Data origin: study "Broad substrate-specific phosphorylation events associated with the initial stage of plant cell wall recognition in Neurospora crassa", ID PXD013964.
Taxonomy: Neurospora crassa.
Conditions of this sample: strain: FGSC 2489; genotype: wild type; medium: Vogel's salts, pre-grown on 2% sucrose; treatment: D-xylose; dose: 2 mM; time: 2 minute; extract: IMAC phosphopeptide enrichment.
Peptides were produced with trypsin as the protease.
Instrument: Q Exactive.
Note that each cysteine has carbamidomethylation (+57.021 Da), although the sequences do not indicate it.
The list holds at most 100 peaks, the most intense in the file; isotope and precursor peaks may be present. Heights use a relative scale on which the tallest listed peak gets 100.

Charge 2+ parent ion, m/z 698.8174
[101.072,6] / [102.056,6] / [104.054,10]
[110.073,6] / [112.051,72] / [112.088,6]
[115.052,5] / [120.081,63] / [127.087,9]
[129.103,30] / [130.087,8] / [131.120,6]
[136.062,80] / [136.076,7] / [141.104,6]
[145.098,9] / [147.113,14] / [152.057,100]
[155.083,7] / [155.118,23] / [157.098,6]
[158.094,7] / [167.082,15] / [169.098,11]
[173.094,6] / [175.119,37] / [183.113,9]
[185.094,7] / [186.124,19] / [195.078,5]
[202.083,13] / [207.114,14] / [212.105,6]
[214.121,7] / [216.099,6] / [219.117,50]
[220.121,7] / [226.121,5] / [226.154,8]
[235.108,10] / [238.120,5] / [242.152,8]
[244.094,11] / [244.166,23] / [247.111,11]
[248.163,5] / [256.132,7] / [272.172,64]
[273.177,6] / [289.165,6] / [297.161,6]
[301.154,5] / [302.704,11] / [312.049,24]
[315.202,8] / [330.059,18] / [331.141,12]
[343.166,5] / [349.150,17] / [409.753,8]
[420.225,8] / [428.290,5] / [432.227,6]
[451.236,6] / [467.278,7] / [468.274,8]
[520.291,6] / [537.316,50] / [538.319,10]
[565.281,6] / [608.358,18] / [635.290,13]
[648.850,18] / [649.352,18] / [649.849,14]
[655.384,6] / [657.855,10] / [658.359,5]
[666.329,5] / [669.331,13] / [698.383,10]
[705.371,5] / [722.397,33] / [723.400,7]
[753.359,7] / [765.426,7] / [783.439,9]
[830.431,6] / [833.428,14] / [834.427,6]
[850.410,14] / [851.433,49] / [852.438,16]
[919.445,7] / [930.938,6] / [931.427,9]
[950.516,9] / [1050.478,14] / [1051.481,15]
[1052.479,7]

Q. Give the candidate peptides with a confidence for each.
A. FSNVENAPVS[Phospho]PR, secure

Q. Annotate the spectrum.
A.
272.172: y2
120.081: immonium F
537.316: y5-H3PO4
851.433: y8-H3PO4
175.119: y1
722.397: y7-H3PO4
608.358: y6-H3PO4
349.150: b3
852.438: y8-H3PO4 iso1
207.114: a2
635.290: y5
331.141: b3-H2O
235.108: b2
538.319: y5-H3PO4 iso1
723.400: y7-H3PO4 iso1
158.094: y1-NH3
102.056: immonium E
112.088: immonium R-NH3
273.177: y2 iso1

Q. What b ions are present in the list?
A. b2 and b3.

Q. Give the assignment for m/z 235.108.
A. The peak at m/z 235.108 is b2: the first 2 residues (FS), charge 1+.